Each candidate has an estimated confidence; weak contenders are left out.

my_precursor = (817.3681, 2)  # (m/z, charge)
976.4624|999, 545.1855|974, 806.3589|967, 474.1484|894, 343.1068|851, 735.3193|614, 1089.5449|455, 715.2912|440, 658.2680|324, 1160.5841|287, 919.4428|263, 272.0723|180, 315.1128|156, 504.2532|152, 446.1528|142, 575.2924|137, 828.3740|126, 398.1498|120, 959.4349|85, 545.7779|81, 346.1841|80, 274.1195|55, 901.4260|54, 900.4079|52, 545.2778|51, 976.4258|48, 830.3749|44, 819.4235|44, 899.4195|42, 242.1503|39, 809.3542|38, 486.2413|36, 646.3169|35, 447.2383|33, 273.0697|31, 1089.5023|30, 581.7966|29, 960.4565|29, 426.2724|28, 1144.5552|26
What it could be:
- C(pyrocam)GAAMALGLAC(cam)AGTGNR (prob. 70%)
Observed mass: 1632.722 Da
Fragment matches: y10 at 976.4624, b6 at 545.1855, y8 at 806.3589, b5 at 474.1484, b4 at 343.1068, y7 at 735.3193, y11 at 1089.5449, b8 at 715.2912, b7 at 658.2680, y12 at 1160.5841, y9 at 919.4428, b3 at 272.0723, a4 at 315.1128, y5 at 504.2532, a5 at 446.1528, y6 at 575.2924, b9 at 828.3740, y10-NH3 at 959.4349, y3 at 346.1841, y9-H2O at 901.4260, y11^2 at 545.2778, b10 at 899.4195, ALG internal at 242.1503, y5-H2O at 486.2413, y13^2 at 646.3169

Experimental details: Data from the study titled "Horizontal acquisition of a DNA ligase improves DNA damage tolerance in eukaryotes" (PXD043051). The sample analysed here came from Adineta vaga. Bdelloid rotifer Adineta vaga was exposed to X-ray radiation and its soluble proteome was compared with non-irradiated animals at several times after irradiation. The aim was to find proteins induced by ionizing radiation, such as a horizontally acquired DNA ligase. Sample details: material: whole animal soluble protein extract. The digesting enzyme was trypsin. Instrument of acquisition: timsTOF Pro.